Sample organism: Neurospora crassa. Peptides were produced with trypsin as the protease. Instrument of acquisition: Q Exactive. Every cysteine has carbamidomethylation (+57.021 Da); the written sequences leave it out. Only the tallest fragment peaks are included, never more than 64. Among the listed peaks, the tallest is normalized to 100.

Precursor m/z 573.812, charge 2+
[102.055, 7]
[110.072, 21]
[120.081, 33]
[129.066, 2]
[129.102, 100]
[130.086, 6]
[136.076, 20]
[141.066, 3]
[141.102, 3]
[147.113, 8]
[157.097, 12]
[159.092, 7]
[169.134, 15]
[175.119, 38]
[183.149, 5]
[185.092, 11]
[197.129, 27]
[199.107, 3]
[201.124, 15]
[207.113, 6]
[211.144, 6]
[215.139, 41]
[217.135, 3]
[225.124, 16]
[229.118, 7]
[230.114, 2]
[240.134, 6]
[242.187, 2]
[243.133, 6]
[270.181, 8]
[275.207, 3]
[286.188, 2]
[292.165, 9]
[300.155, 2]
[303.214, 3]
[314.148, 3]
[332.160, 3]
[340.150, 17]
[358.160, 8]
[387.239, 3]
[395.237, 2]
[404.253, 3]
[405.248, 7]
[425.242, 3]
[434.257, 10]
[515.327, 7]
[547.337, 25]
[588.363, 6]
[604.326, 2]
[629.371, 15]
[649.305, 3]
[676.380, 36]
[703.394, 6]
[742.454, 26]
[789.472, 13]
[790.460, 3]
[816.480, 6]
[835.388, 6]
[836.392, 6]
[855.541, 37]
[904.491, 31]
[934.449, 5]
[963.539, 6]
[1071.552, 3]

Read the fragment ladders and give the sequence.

In neutral form, the 2+ precursor at m/z 573.812 has a mass of 1145.609 Da.

The y series goes from the C-terminus, and its starting value is water plus a proton (19.018):
y1 175.119: +156.101 = R
y2 303.214: +128.095 = K
y3 434.257: +131.043 = M
y4 547.337: +113.080 = L/I
y5 676.380: +129.043 = E
y6 789.472: +113.092 = L/I
y7 904.491: +115.019 = D
How far from the last y ion to MH+? 242.13 = a gap that could be E + L/I, or K + N

b series, N-terminal residue first, counted from a proton (1.007):
b2 243.133: +242.126 = a gap that could be E + L/I, or K + N
b3 358.160: +115.027 = D

These steps get as far as (242.126 Da)DLELMKR, leaving the gaps open. Mass does not tell L from I, so L stands for either.

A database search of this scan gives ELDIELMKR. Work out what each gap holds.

EL accounts for the 242.126 gap (calc. 242.127).
Its calculated mass is 1145.611 Da, and the precursor gives 1145.609.

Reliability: secure, 99%
Annotated peaks:
  175.12 y1+
  303.21 y2+
  434.26 y3+
  547.34 y4+
  676.38 y5+
  789.47 y6+
  395.24 y6++
  904.49 y7+
  243.13 b2+
  358.16 b3+
  286.19 y2-NH3+
  225.12 b2-H2O+
  340.15 b3-H2O+
  102.06 a1+
  215.14 a2+